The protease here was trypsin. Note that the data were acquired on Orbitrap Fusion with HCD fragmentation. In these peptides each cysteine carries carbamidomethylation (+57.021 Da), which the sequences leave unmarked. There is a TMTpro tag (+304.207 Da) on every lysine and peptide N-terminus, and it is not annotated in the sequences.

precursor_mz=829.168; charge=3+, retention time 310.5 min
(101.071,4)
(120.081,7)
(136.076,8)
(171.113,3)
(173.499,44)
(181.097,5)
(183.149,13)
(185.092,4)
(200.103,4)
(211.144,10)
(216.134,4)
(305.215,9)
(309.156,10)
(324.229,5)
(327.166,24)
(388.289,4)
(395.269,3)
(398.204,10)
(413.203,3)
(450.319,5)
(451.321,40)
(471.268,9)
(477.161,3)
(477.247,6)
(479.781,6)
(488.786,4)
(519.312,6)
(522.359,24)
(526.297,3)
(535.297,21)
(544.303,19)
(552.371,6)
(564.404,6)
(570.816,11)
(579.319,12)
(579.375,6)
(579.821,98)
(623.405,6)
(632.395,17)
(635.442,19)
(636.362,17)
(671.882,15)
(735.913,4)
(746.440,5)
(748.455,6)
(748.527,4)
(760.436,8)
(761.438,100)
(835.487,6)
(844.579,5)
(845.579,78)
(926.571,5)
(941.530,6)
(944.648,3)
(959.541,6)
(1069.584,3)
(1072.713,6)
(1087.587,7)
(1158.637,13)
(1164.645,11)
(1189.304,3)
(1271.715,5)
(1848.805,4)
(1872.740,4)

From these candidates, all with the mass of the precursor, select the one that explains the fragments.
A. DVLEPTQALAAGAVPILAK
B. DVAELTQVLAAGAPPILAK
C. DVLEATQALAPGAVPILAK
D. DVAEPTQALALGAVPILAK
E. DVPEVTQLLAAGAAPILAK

A.

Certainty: 99%
Matched peaks:
- y1, 451.32
- y2, 522.36
- y3, 635.44
- y4, 748.53
- y5, 845.58
- y6, 944.65
- y8, 1072.71
- b2, 519.31
- b3, 632.40
- b4, 761.44
- b6, 959.54
- b7, 1087.59
- b8, 1158.64
- b9, 1271.72
- b6-H2O, 941.53
- b7-H2O, 1069.58
- AV internal, 171.11
- PI-CO internal, 183.15
- QA internal, 200.10
- PI internal, 211.14
- PTQ-H2O internal, 309.16
- PIL internal, 324.23
- PTQ internal, 327.17
- PILA internal, 395.27
- PTQA internal, 398.20
- immonium Q, 101.07
- cleaved tag, 305.22